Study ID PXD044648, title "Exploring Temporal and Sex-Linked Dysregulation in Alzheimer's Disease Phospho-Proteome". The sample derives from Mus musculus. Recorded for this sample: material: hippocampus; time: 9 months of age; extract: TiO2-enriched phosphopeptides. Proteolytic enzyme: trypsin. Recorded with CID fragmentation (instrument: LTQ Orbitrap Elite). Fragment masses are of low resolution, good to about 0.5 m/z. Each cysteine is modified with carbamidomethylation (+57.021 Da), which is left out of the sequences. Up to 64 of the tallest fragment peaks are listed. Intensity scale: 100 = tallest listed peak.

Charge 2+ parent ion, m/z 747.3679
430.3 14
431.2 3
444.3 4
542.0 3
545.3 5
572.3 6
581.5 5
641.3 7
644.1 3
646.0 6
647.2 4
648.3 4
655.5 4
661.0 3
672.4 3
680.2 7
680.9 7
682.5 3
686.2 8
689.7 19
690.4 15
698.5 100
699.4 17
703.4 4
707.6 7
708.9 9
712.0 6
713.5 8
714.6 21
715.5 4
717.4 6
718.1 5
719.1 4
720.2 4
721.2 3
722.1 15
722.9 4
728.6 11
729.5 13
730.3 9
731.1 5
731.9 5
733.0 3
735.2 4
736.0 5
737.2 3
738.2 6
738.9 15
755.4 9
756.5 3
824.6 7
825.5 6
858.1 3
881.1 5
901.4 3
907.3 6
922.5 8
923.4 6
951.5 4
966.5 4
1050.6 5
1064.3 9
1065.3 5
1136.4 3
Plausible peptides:
1. NAEEKS(ph)PLDAVLK, 99%
Chemical formula: C61H105N16O25P
Bonds covered: 5 of 12
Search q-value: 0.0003
Assigned peaks: 698.5 [parent-H3PO4(2+)]; 722.1 [b6-NH3]; 430.3 [y4]; 755.4 [y7]; 1064.3 [b9]; 922.5 [y8]; 824.6 [y8-H3PO4]; 923.4 [y8 13C]; 572.3 [b5]; 1065.3 [b9 13C]; 1050.6 [y9]; 545.3 [y5]; 966.5 [b9-H3PO4]; 1136.4 [b11-H3PO4]; 756.5 [y7 13C]; 431.2 [y4 13C]